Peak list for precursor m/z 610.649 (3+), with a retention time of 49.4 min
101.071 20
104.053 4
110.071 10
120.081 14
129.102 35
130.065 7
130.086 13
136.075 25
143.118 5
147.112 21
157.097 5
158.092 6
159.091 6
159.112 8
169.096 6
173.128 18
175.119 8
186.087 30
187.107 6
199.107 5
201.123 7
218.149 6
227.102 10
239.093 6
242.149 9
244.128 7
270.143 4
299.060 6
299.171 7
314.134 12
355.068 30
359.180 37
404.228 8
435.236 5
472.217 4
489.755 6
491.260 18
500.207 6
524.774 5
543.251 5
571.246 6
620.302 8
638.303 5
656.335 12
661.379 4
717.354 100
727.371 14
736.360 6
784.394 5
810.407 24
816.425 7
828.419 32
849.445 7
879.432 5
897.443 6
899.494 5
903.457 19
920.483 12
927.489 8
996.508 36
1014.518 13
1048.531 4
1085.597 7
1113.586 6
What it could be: {"GVERVDATVSVPESWAK": "99%"}
Modified residues: none
Molecular formula: C80H128N22O27
Monoisotopic mass: 1828.9319 Da
From protein: Tektin-3 (TEKT3, Q9BXF9)
Protein positions: 286-302
Species: Homo sapiens
Precursor neutral mass: 1828.925 Da
Stretches of unproven order: G1-V2, E3-D6
Labelled peaks: a2 (129.10); y1-NH3 (130.09); y1 (147.11); b2 (157.10); imm. W (159.09); int. VS-CO (159.11); int. VS-H2O (169.10); int. VS (187.11); int. PE-CO (199.11); y2-NH3 (201.12); y2 (218.15); int. PE (227.10); int. PES (314.13); y6(2+) (359.18); y3 (404.23); y4 (491.26); int. PESWA (571.25); y5 (620.30); b6 (656.34); y6 (717.35); b7 (727.37); b8-H2O (810.41); y7 (816.43); b8 (828.42); a9 (899.49); y8 (903.46); b9 (927.49); b10-H2O (996.51); b10 (1014.52); a11 (1085.60); b11 (1113.59)

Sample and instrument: Source species: Homo sapiens. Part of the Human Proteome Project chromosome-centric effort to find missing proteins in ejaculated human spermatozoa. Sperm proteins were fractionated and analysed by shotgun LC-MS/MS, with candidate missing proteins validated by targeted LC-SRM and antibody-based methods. Digestion protease: trypsin. Precursors were fragmented using HCD.